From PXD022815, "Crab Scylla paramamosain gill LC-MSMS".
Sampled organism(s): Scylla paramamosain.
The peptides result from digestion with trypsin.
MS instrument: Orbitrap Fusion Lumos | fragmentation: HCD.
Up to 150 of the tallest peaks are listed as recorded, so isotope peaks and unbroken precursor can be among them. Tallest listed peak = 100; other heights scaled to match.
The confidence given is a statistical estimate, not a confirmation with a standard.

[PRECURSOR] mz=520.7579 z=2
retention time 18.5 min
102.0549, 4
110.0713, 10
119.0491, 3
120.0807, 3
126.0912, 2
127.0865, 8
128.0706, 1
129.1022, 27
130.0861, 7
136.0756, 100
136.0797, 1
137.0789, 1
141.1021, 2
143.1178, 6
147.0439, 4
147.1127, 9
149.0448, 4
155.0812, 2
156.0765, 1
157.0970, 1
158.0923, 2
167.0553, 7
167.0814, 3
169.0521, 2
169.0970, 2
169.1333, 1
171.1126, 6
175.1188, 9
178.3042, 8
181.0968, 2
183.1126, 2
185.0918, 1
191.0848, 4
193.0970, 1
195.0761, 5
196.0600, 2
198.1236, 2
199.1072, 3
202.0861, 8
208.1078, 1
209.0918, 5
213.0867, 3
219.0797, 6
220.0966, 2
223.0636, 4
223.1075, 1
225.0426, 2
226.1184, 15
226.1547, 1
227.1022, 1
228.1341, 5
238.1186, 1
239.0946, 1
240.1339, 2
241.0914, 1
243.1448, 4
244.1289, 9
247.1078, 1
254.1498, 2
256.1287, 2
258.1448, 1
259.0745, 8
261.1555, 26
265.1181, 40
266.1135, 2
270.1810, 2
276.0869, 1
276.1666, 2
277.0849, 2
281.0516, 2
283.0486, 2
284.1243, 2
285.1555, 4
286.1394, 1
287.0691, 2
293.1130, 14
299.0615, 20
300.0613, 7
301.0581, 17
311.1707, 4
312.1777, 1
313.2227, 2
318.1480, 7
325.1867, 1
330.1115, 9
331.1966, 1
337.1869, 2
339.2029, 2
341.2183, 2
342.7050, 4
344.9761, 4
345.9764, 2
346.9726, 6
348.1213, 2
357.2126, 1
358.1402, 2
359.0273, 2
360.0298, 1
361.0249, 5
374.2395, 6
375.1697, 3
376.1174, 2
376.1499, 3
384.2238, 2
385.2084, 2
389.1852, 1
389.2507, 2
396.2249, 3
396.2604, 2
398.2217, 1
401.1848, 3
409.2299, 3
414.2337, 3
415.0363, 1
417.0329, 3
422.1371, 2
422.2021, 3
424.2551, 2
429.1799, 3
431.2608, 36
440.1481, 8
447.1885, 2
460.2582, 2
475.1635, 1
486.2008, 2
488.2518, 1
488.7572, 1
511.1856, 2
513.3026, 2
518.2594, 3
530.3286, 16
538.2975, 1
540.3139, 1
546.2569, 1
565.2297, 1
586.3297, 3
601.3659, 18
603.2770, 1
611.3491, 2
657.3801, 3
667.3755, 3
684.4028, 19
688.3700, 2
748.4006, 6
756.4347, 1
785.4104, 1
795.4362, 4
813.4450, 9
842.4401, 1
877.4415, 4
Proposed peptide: YEM[+15.9949]AVGLNK
Chance of being right: 0.99
Modifications: oxidation on M3; Formula: C45H73N11O15S; Calculated mass: 1039.5008 Da; Backbone bonds with an ion: 8 of 8; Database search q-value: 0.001; Source protein: 60S ribosomal protein L36 (O3P69_003911, A0AAW0UI26); Protein's organism: Scylla paramamosain; Precursor neutral mass: 1039.501 Da
Peak identities: immonium E (102.0549), y1-H2O (129.1022), y1-NH3 (130.0861), immonium Y (136.0756), immonium Y M+1 (137.0789), int. AV-CO (143.1178), y1 (147.1127), int. VG (157.0970), int. AV (171.1126), int. M[+15.9949]A-CO (191.0848), int. M[+15.9949]A (219.0797), int. LN (228.1341), y2-H2O (243.1448), y2-NH3 (244.1289), int. EM[+15.9949]-H2O (259.0745), y2 (261.1555), a2 (265.1181), int. VGL (270.1810), int. EM[+15.9949] (277.0849), int. GLN (285.1555), b2 (293.1130), int. M[+15.9949]AV (318.1480), int. EM[+15.9949]A-H2O (330.1115), int. AVGL (341.2183), int. EM[+15.9949]A (348.1213), y3-NH3 (357.2126), y3 (374.2395), int. M[+15.9949]AVG (375.1697), b3-CH4SO (376.1499), int. VGLN (384.2238), y4-NH3 (414.2337), b3-H2O (422.1371), y4 (431.2608), b3 (440.1481), b4-CH4SO (447.1885), precursor-CH4SO++ (488.7572), b4 (511.1856), y5-NH3 (513.3026), y5 (530.3286), b5-CH4SO (546.2569), y6 (601.3659), b6-CH4SO (603.2770), y7-CH4SO (684.4028), y7 (748.4006), y8-CH4SO (813.4450), y8 (877.4415)